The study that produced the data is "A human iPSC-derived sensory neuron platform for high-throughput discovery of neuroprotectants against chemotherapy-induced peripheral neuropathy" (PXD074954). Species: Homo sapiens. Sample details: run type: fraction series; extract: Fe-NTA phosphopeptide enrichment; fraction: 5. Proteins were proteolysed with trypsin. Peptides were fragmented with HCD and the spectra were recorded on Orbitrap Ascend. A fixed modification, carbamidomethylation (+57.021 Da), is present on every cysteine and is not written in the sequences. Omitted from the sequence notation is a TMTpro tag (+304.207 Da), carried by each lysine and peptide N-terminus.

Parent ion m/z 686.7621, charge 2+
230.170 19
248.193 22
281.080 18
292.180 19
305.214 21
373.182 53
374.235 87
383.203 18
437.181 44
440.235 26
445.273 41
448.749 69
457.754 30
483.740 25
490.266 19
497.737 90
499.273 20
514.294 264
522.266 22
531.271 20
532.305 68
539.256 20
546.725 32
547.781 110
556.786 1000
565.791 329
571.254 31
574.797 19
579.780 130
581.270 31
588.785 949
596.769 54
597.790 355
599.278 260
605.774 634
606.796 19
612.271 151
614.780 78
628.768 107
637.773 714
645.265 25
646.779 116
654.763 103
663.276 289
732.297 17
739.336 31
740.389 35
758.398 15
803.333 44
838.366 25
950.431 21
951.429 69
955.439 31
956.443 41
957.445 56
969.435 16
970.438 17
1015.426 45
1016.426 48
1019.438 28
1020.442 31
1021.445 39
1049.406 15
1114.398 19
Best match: S(ph)AS(ph)PERM(ox)D
How sure: very strong, 99%
Other candidates: none
Modifications: phosphorylation on S1, phosphorylation on S3 and oxidation on M7 | Molecular formula: C42[13C]7H84N12[15N]2O25P2S | Share of listed intensity explained: 27% | Backbone bonds with an ion: 3 of 7 | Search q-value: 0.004 | Source protein: Serine/arginine-rich splicing factor 7 (SRSF7, Q16629) | Protein positions: 231-238 | Stretches of unproven order: S1-S3, P4-E5, M7-D8
Peaks accounted for:
ion	m/z
y2	281.080
whole tag	305.214
y3-64	373.182
internal PER	383.203
y3	437.181
b2-98	445.273
b6-98^2+	497.737
b6^2+	546.725
b7-98^2+	571.254
y5-64	599.278
b3-98	612.271
precursor-98^2+	637.773
y5-18	645.265
precursor-64^2+	654.763
y5	663.276
y6-98	732.297
y7-98	803.333
b5-98	838.366